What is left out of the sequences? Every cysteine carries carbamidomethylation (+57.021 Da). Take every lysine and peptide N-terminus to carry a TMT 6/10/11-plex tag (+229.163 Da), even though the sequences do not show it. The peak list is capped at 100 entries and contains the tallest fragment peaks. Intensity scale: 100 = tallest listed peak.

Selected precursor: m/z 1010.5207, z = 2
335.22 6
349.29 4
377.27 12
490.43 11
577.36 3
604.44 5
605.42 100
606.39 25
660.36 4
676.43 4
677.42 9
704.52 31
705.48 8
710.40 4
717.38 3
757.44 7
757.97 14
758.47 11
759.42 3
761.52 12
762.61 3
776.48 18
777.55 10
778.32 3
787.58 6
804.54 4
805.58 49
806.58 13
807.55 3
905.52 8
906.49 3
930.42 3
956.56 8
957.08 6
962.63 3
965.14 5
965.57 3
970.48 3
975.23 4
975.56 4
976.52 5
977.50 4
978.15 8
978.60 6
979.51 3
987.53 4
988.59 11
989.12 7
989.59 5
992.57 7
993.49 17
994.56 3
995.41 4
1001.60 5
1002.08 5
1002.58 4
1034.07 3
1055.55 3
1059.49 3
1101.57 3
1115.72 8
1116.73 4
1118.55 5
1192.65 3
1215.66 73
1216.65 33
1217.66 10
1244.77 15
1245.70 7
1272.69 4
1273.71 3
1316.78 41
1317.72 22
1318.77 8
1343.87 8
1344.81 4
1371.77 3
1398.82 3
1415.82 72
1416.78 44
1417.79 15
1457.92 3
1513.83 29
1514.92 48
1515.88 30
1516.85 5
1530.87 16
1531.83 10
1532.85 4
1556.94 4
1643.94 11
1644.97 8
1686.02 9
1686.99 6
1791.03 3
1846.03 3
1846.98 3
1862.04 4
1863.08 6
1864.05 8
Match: FLN(+0.98)VTPNVEVNVECR
Posterior probability: 98%
Modified residues: deamidation on N3
Elemental formula: C85[13C]4H143N22[15N]O28S
Intensity explained: 69%
Cleavages seen: 13 of 14
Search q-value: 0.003
Order not fixed by the main ion series: N7-V8
Fragment assignments:
* 335.22 = y2
* 349.29 = a1
* 377.27 = b1
* 490.43 = b2
* 577.36 = a3
* 605.42 = b3
* 606.39 = b3 iso1
* 660.36 = y5-NH3
* 676.43 = a4
* 677.42 = y5
* 704.52 = b4
* 705.48 = b4 iso1
* 758.47 = y6-H2O
* 776.48 = y6
* 787.58 = b5-H2O
* 805.58 = b5
* 806.58 = b5 iso1
* 905.52 = y7
* 906.49 = y7 iso1
* 987.53 = y8-NH3
* 988.59 = a7
* 1001.60 = parent-H2O++
* 1101.57 = y9-NH3
* 1115.72 = b8
* 1116.73 = b8 iso1
* 1118.55 = y9
* 1215.66 = y10
* 1216.65 = y10 iso1
* 1244.77 = b9
* 1245.70 = b9 iso1
* 1316.78 = y11
* 1317.72 = y11 iso1
* 1343.87 = b10
* 1344.81 = b10 iso1
* 1398.82 = y12-NH3
* 1415.82 = y12
* 1416.78 = y12 iso1
* 1457.92 = b11
* 1513.83 = y13-NH3
* 1530.87 = y13
* 1531.83 = y13 iso1
* 1556.94 = b12
* 1643.94 = y14
* 1644.97 = y14 iso1
* 1686.02 = b13
* 1686.99 = b13 iso1
* 1846.03 = b14
* 1846.98 = b14 iso1

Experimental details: Cortex lysed in SDS, S-trap tryptic digestion, N-glycopeptide enrichment by HILIC and multi-lectin (ConA, WGA, RCA120), PNGase F deglycosylation, TMT 10-plex labelling, high-pH fractionation into 15 fractions, Orbitrap Fusion Lumos LC-MS/MS. Recorded for this sample: organism: Mus musculus; material: cerebral cortex; time: adult; extract: N-glycopeptides (HILIC and multi-lectin enrichment, PNGase F deglycosylated); fraction: 8. The peptides come from proteins digested with trypsin. Fragmentation was carried out by CID, with Orbitrap Fusion Lumos as the instrument. Fragment masses are of low resolution, good to about 0.5 m/z.